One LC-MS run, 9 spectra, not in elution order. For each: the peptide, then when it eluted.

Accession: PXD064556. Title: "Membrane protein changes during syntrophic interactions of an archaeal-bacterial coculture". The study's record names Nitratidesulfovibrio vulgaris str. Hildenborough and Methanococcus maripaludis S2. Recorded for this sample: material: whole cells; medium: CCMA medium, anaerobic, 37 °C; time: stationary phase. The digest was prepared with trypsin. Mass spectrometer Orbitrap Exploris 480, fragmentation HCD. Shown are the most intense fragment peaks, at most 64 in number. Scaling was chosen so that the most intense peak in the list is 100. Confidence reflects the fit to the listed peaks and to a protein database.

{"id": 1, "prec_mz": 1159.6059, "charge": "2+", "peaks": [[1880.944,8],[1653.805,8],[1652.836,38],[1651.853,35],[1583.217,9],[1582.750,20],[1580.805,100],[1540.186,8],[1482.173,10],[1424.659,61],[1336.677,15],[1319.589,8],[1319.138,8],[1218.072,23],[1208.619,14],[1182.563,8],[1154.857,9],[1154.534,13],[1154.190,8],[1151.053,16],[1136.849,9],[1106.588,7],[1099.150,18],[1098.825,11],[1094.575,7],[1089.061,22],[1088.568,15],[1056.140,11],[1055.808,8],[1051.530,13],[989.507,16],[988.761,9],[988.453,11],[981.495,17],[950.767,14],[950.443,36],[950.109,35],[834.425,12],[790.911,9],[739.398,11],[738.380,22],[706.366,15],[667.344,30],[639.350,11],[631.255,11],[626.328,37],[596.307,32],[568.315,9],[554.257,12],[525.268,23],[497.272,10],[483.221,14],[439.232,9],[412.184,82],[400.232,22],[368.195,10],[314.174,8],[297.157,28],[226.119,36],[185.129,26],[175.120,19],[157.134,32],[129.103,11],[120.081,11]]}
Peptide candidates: {"AAPQADIAPFGANLFQGNFAAAR": 0.90}
Peak assignments:
* 175.120 = y1
* 706.366 = y7
* 834.425 = y8
* 981.495 = y9
* 1094.575 = y10
* 1208.619 = y11
* 1336.677 = y13
* 1580.805 = y15
* 790.911 = y15++
* 1651.853 = y16
* 368.195 = b4
* 439.232 = b5
* 554.257 = b6
* 667.344 = b7
* 738.380 = b8
* 596.307 = y11-NH3++
* 639.350 = a7
* 297.157 = internal APQ
* 412.184 = internal PQAD
* 525.268 = internal PQADI
* 120.081 = imm F
Retention time: 41.4 min

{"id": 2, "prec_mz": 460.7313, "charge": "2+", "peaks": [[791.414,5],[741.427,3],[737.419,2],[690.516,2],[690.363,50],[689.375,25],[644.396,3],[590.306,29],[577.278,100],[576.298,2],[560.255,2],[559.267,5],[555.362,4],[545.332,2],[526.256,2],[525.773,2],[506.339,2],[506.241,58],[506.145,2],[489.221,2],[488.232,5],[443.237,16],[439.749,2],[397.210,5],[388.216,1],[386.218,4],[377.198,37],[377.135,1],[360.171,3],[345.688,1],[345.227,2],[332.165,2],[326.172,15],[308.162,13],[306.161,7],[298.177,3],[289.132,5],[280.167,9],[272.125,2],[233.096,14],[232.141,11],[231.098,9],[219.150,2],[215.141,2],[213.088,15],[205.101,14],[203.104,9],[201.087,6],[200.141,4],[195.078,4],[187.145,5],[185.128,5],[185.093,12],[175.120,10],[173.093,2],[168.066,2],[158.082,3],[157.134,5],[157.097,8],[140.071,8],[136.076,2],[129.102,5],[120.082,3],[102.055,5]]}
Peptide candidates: {"ETLAEAMR": 0.99}
Peak assignments:
* 175.120 = y1
* 306.161 = y2
* 377.198 = y3
* 506.241 = y4
* 577.278 = y5
* 690.363 = y6
* 345.688 = y6++
* 791.414 = y7
* 231.098 = b2
* 289.132 = y2-NH3
* 360.171 = y3-NH3
* 488.232 = y4-H2O
* 559.267 = y5-H2O
* 560.255 = y5-NH3
* 213.088 = b2-H2O
* 326.172 = b3-H2O
* 397.210 = b4-H2O
* 526.256 = b5-H2O
* 102.055 = a1
* 203.104 = a2
* 157.134 = internal LA-CO
* 173.093 = internal AE-CO
* 185.128 = internal LA
* 187.145 = internal TL-CO
* 201.087 = internal AE
* 215.141 = internal TL
* 272.125 = internal AEA
Likely also present: TMVFGPGGR (2+), giving y2 232.141, b2 233.096, b3 332.165, y4 386.218, y5 443.237, y6 590.306, y7 689.375
Retention time: 19.9 min

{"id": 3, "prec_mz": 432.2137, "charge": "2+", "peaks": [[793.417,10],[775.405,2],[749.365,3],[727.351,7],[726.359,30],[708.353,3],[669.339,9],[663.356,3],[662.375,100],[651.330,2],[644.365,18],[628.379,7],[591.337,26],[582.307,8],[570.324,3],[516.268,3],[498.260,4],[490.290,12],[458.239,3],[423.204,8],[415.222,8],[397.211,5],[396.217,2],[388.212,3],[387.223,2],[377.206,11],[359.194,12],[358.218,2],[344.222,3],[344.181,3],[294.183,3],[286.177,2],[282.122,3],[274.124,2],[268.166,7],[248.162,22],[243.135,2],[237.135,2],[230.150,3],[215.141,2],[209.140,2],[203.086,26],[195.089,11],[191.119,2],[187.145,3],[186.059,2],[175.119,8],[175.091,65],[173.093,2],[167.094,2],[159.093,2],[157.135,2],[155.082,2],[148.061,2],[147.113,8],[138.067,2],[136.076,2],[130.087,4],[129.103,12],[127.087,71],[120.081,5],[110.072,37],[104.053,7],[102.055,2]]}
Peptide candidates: {"HGSPFYR": 0.98}
Peak assignments:
* 175.119 = y1
* 582.307 = y4
* 669.339 = y5
* 726.359 = y6
* 195.089 = b2
* 282.122 = b3
* 651.330 = y5-H2O
* 708.353 = y6-H2O
* 167.094 = a2
* 110.072 = imm H
* 120.081 = imm F
* 136.076 = imm Y
Retention time: 11.3 min

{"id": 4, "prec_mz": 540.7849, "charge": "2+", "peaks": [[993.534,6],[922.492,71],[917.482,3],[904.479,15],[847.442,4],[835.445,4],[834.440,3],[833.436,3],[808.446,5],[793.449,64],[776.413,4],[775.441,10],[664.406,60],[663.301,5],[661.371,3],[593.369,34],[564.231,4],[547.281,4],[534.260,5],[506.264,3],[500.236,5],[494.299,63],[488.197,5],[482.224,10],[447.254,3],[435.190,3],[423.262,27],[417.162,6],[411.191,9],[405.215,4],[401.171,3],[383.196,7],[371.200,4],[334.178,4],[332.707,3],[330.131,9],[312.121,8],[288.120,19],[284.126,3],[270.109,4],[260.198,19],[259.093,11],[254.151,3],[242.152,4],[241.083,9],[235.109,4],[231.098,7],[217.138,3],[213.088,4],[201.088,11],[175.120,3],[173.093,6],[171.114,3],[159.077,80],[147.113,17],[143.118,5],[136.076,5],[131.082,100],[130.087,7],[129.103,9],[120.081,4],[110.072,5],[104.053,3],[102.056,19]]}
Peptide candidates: {"SAEEAVAYLK": 0.99}
Peak assignments:
* 147.113 = y1
* 260.198 = y2
* 423.262 = y3
* 494.299 = y4
* 593.369 = y5
* 664.406 = y6
* 332.707 = y6++
* 793.449 = y7
* 922.492 = y8
* 993.534 = y9
* 159.077 = b2
* 288.120 = b3
* 417.162 = b4
* 488.197 = b5
* 129.103 = y1-H2O
* 130.087 = y1-NH3
* 775.441 = y7-H2O
* 904.479 = y8-H2O
* 270.109 = b3-H2O
* 131.082 = a2
* 143.118 = internal AV-CO
* 171.114 = internal AV
* 173.093 = internal AE-CO
* 201.088 = internal AE
* 231.098 = internal EE-CO
* 235.109 = internal AY
* 241.083 = internal EE-H2O
* 242.152 = internal AVA
* 259.093 = internal EE
* 312.121 = internal AEE-H2O
* 330.131 = internal AEE
* 334.178 = internal VAY
* 401.171 = internal AEEA
* 405.215 = internal AVAY
* 102.056 = imm E
* 136.076 = imm Y
Retention time: 22.4 min

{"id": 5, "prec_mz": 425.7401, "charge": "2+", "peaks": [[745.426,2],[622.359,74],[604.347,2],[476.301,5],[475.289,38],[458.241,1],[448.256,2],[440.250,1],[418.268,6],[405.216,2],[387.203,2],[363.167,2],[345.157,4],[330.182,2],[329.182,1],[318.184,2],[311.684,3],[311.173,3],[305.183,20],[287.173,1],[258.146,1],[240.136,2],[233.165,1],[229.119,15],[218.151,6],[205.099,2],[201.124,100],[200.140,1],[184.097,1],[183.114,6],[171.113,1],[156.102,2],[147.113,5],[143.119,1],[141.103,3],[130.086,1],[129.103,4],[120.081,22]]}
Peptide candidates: {"DLFGISAK": 0.99}
Peak assignments:
* 147.113 = y1
* 218.151 = y2
* 305.183 = y3
* 418.268 = y4
* 475.289 = y5
* 622.359 = y6
* 311.684 = y6++
* 229.119 = b2
* 129.103 = y1-H2O
* 130.086 = y1-NH3
* 200.140 = y2-H2O
* 287.173 = y3-H2O
* 604.347 = y6-H2O
* 201.124 = a2
* 143.119 = internal GI-CO
* 171.113 = internal GI
* 205.099 = internal FG
* 240.136 = internal GIS-H2O
* 258.146 = internal GIS
* 318.184 = internal LFG
* 329.182 = internal GISA
* 405.216 = internal FGIS
* 120.081 = imm F
Retention time: 29.7 min

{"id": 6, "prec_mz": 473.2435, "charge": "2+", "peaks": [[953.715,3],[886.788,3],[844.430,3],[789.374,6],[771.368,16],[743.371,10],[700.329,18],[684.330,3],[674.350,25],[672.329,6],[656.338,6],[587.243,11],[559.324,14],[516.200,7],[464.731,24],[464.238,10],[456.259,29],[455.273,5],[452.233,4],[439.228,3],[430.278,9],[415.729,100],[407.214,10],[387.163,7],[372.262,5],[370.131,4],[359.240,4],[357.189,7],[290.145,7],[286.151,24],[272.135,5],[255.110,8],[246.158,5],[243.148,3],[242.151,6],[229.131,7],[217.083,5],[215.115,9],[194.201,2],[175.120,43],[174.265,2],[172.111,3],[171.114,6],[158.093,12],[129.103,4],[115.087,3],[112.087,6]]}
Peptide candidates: {"DRDEAIAR": 0.99}
Peak assignments:
* 175.120 = y1
* 246.158 = y2
* 359.240 = y3
* 430.278 = y4
* 559.324 = y5
* 674.350 = y6
* 415.729 = y7++
* 272.135 = b2
* 387.163 = b3
* 516.200 = b4
* 587.243 = b5
* 700.329 = b6
* 771.368 = b7
* 158.093 = y1-NH3
* 229.131 = y2-NH3
* 656.338 = y6-H2O
* 407.214 = y7-NH3++
* 255.110 = b2-NH3
* 370.131 = b3-NH3
* 743.371 = a7
* 464.238 = prec-H2O++
* 464.731 = prec-NH3++
* 112.087 = imm R-NH3
Retention time: 7.6 min

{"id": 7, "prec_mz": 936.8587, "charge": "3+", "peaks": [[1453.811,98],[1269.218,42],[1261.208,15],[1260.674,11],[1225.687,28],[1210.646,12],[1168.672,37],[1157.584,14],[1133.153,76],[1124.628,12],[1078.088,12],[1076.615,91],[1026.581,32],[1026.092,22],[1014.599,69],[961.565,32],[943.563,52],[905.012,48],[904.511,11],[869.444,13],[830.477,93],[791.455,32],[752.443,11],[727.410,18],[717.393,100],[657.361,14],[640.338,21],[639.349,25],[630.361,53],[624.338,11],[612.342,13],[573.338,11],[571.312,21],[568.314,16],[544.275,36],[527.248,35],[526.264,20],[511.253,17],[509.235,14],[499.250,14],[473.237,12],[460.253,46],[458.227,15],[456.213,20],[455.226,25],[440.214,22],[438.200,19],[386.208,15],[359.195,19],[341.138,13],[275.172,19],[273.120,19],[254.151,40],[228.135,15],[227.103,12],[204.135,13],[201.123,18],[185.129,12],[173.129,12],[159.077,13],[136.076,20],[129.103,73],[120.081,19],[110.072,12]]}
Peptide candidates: {"ASLSNALTELNLKPENVAIISGIGQAGK": 0.99}
Peak assignments:
* 204.135 = y2
* 275.172 = y3
* 460.253 = y5
* 573.338 = y6
* 630.361 = y7
* 717.393 = y8
* 830.477 = y9
* 943.563 = y10
* 1014.599 = y11
* 1453.811 = y15
* 727.410 = y15++
* 791.455 = y16++
* 905.012 = y18++
* 961.565 = y19++
* 1026.092 = y20++
* 1076.615 = y21++
* 1133.153 = y22++
* 1168.672 = y23++
* 1225.687 = y24++
* 1269.218 = y25++
* 159.077 = b2
* 359.195 = b4
* 473.237 = b5
* 544.275 = b6
* 657.361 = b7
* 129.103 = y1-H2O
* 386.208 = y4-NH3
* 1124.628 = y22-NH3++
* 254.151 = b3-H2O
* 455.226 = b5-H2O
* 456.213 = b5-NH3
* 526.264 = b6-H2O
* 527.248 = b6-NH3
* 639.349 = b7-H2O
* 640.338 = b7-NH3
* 869.444 = b9-H2O
* 1210.646 = b12-NH3
* 173.129 = internal SL-CO
* 185.129 = internal AL
* 201.123 = internal SL
* 227.103 = internal PE
* 228.135 = internal LN
* 273.120 = internal SNA
* 440.214 = internal PENV
* 458.227 = internal TELN
* 511.253 = internal PENVA
* 624.338 = internal PENVAI
Retention time: 40.5 min

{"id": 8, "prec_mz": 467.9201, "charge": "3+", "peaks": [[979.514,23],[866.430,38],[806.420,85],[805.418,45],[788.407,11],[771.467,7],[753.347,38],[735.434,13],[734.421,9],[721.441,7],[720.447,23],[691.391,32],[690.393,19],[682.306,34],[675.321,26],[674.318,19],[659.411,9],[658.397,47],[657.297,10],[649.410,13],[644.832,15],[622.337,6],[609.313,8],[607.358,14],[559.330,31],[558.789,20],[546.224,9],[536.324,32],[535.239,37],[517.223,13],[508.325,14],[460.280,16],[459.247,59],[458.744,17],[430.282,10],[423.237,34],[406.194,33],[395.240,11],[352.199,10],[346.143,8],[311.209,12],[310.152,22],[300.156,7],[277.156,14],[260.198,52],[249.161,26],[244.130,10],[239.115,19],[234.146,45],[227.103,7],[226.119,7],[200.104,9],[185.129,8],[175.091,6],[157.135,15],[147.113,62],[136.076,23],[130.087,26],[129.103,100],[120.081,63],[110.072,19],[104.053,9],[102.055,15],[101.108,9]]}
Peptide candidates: {"LATHILAFEGDSK": 0.99}
Peak assignments:
* 147.113 = y1
* 234.146 = y2
* 175.091 = y3++
* 406.194 = y4
* 535.239 = y5
* 682.306 = y6
* 753.347 = y7
* 866.430 = y8
* 979.514 = y9
* 558.789 = y10++
* 609.313 = y11++
* 644.832 = y12++
* 185.129 = b2
* 423.237 = b4
* 536.324 = b5
* 649.410 = b6
* 720.447 = b7
* 129.103 = y1-H2O
* 130.087 = y1-NH3
* 517.223 = y5-H2O
* 157.135 = a2
* 395.240 = a4
* 508.325 = a5
* 239.115 = internal TH
* 310.152 = internal ATH
* 352.199 = internal THI
* 101.108 = imm K
* 102.055 = imm E
* 110.072 = imm H
* 120.081 = imm F
Retention time: 24.2 min

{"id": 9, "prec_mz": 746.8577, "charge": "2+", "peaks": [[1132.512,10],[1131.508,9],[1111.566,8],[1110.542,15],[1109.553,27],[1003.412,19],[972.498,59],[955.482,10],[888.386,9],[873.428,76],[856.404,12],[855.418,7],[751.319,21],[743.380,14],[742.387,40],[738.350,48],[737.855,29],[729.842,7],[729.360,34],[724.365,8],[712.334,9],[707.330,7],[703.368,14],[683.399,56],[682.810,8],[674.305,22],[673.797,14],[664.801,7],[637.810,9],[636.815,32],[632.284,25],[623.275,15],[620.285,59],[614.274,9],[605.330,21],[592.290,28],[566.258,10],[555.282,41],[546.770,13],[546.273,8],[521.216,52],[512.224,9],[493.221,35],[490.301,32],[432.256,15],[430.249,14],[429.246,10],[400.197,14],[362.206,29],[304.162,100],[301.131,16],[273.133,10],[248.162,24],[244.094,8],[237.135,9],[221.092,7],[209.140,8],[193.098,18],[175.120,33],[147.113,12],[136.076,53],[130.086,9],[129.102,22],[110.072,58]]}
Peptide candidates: {"GYYHVMHDKNTK": 0.99}
Peak assignments:
* 147.113 = y1
* 248.162 = y2
* 362.206 = y3
* 490.301 = y4
* 605.330 = y5
* 742.387 = y6
* 873.428 = y7
* 972.498 = y8
* 1109.553 = y9
* 555.282 = y9++
* 636.815 = y10++
* 221.092 = b2
* 521.216 = b4
* 620.285 = b5
* 751.319 = b6
* 888.386 = b7
* 1003.412 = b8
* 1131.508 = b9
* 566.258 = b9++
* 623.275 = b10++
* 673.797 = b11++
* 129.102 = y1-H2O
* 130.086 = y1-NH3
* 855.418 = y7-H2O
* 856.404 = y7-NH3
* 546.273 = y9-H2O++
* 546.770 = y9-NH3++
* 614.274 = b10-H2O++
* 664.801 = b11-H2O++
* 193.098 = a2
* 493.221 = a4
* 592.290 = a5
* 737.855 = prec-H2O++
* 738.350 = prec-NH3++
* 209.140 = internal HV-CO
* 237.135 = internal HV
* 273.133 = internal YH-CO
* 301.131 = internal YH
* 400.197 = internal YHV
* 110.072 = imm H
* 136.076 = imm Y
* 674.305 = b11++ isotope
* 1132.512 = b9 isotope
Retention time: 7.9 min